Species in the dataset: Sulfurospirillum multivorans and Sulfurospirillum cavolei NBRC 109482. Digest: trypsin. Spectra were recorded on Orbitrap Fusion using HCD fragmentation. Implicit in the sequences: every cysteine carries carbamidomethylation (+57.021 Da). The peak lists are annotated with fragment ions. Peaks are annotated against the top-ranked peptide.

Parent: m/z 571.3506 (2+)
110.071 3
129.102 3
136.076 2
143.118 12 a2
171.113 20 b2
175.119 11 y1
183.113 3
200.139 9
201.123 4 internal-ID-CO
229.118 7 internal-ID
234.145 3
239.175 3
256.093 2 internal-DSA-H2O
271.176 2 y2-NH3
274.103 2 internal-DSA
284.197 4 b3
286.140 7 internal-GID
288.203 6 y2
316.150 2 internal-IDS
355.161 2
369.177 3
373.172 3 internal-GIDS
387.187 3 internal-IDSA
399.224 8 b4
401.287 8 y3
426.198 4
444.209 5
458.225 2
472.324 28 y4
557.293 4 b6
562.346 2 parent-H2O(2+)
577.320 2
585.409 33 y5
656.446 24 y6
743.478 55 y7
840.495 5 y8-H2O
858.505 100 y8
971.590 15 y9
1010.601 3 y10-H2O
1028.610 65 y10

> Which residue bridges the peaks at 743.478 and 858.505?
Delta = 115.027; match: aspartate (D) (residue mass 115.027).

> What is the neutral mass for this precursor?
First m/z − 1.00728, then × 2: 1140.687 Da.

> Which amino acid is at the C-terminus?
R, that is, arginine.

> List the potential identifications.
IGIDSAIALIR (99%)

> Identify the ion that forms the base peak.
Peak at m/z 858.505, assigned y8: the last 8 residues (DSAIALIR), charge 1+.

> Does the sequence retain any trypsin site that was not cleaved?
Missed cleavages: none.

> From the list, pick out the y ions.
y1, y2, y3, y4, y5, y6, y7, y8, y9 and y10.